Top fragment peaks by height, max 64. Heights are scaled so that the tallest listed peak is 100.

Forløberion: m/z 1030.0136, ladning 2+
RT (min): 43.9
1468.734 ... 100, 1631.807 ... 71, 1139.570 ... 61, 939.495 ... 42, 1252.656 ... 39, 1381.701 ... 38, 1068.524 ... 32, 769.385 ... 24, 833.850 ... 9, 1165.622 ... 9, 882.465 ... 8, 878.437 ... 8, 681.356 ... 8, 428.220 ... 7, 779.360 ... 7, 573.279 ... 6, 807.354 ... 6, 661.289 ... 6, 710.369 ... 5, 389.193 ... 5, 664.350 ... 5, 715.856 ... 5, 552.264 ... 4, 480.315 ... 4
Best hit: EANLYSEIAEGISSYGVTR (0.90)
Molecular formula: C89H139N23O33
Theoretical neutral mass: 2057.9906 Da
Share of listed intensity explained: 88%
Bond coverage: 9 of 18
Peaks accounted for:
1468.734 ... 100 y14, 1631.807 ... 71 y15, 1139.570 ... 61 y11, 939.495 ... 42 y9, 1252.656 ... 39 y12, 1381.701 ... 38 y13, 1068.524 ... 32 y10, 769.385 ... 24 y7, 833.850 ... 9 ?, 1165.622 ... 9 ?, 882.465 ... 8 y8, 878.437 ... 8 ?, 681.356 ... 8 ?, 428.220 ... 7 b4, 779.360 ... 7 a7, 573.279 ... 6 ?, 807.354 ... 6 b7, 661.289 ... 6 b6-NH3, 710.369 ... 5 ?, 389.193 ... 5 ?, 664.350 ... 5 y6-H2O, 715.856 ... 5 ?, 552.264 ... 4 ?, 480.315 ... 4 ?

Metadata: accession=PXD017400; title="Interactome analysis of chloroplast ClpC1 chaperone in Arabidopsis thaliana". Biological source: Arabidopsis thaliana. The sample: material: rosette leaf, StrepTactin affinity eluate. The peptides result from digestion with trypsin. Acquisition instrument: Q Exactive.